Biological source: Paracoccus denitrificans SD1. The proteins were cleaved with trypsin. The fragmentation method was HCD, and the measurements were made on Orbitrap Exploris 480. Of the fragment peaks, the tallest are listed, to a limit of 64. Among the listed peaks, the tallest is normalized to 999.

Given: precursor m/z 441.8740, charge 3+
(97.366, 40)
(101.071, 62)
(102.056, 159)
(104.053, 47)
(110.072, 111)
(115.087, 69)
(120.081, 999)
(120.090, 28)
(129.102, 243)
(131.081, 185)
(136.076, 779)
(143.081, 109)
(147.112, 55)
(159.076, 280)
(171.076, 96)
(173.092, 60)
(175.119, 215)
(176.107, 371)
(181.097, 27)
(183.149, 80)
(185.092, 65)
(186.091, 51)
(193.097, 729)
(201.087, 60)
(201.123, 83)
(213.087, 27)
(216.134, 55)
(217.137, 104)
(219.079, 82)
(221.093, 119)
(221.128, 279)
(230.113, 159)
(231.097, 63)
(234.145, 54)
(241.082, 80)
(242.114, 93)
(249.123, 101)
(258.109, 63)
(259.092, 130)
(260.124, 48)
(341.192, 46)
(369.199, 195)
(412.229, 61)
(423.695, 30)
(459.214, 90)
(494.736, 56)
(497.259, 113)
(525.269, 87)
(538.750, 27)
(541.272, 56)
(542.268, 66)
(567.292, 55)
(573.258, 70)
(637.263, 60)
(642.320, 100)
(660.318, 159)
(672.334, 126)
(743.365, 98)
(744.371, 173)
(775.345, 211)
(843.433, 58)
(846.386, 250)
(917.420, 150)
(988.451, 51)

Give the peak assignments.
m/z 101.071: imm Q
m/z 110.072: imm H
m/z 115.087: AA-CO internal
m/z 120.081: imm F
m/z 131.081: SA-CO internal
m/z 136.076: imm Y
m/z 143.081: AA internal
m/z 159.076: SA internal
m/z 175.119: y1
m/z 221.128: a2
m/z 230.113: SAA internal
m/z 242.114: TSA-H2O internal
m/z 249.123: b2
m/z 258.109: AAD internal
m/z 260.124: TSA internal
m/z 369.199: y3
m/z 423.695: y7^2
m/z 459.214: y8^2
m/z 494.736: y9^2
m/z 497.259: y4
m/z 660.318: y5
m/z 775.345: y6
m/z 846.386: y7
m/z 917.420: y8
m/z 988.451: y9

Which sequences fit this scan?
FTSAAADYQGHR
Reliability: 99%
Probable co-eluting peptide: GYEEVTTEAGHK [z=3] - y1 147.112, b2 221.093, y3 341.192, y4 412.229, y5 541.272, y6 642.320, y7 743.365